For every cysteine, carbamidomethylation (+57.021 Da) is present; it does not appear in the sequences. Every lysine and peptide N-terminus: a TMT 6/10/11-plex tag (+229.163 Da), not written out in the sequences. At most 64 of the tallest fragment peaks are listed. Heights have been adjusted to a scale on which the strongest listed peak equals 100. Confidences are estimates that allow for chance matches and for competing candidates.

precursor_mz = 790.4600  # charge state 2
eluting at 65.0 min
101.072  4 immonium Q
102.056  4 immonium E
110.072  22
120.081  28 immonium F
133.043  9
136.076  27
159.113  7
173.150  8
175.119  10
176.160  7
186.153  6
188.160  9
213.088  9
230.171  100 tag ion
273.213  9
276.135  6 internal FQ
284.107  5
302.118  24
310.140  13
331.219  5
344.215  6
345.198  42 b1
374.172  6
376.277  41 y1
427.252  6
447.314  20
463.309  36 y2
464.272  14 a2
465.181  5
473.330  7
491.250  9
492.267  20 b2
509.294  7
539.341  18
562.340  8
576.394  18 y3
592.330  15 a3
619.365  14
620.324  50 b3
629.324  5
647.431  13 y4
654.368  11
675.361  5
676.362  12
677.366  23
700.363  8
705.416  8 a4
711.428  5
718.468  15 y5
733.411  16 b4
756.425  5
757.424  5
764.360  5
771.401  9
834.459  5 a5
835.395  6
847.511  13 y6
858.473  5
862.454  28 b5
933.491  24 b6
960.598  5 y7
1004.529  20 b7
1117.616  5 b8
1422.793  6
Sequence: DFQIEAAISK [very strong]
Formula: C66[13C]8H120N14[15N]2O21
Theoretical neutral mass: 1578.9023 Da
Error: +2.0 ppm
Matched intensity: 58%
Backbone bonds with an ion: 9 of 9
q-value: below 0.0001
Protein match: Very long-chain specific acyl-CoA dehydrogenase, mitochondrial (Acadvl, P50544)

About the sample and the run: The sample under study is from Mus musculus. Sample conditions: material: skeletal muscle. Digested with trypsin. The data come from Q Exactive HF.